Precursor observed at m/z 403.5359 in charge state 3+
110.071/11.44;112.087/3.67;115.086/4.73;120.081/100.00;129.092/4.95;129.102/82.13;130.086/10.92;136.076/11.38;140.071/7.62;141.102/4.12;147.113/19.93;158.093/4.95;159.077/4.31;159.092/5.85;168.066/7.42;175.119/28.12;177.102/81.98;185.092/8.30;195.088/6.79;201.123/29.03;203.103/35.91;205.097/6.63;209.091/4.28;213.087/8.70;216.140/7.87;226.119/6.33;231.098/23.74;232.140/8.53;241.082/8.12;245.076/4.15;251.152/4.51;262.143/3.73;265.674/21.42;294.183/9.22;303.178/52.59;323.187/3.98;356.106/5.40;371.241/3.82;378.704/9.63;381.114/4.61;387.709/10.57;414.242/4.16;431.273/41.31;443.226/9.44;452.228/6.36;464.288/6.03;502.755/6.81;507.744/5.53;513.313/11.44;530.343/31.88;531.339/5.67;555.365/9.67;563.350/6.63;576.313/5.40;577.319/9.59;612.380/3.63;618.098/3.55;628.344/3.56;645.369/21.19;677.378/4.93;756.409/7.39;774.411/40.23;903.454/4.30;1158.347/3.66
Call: GFTEDQ(deam)VKAGR (medium) / GFTEQ(deam)DVKAGR (very low)
Fragment assignments, assuming the first:
Imm-R-17 112.09
Imm-F 120.08
y1-17 158.09
y1 175.12
a2 177.10
internal TE-28 203.10
b2 205.10
internal TE-18 213.09
y4^2+ 216.14
internal TE 231.10
y2 232.14
internal ED 245.08
y5^2+ 265.67
y3 303.18
y7-18^2+ 378.70
y7^2+ 387.71
y4-17 414.24
y4 431.27
y8-18^2+ 443.23
y8^2+ 452.23
y9^2+ 502.76
y5-17 513.31
y5 530.34
y7 774.41
y8 903.45

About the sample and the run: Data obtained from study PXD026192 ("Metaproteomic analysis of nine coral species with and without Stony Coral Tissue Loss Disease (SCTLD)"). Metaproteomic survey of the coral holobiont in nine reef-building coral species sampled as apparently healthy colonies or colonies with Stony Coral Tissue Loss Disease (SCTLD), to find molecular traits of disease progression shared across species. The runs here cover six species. The sample: organism: Pseudodiploria clivosa; material: coral nubbin (tissue with skeleton). The protease here was trypsin. MS/MS acquired on Orbitrap Fusion Lumos.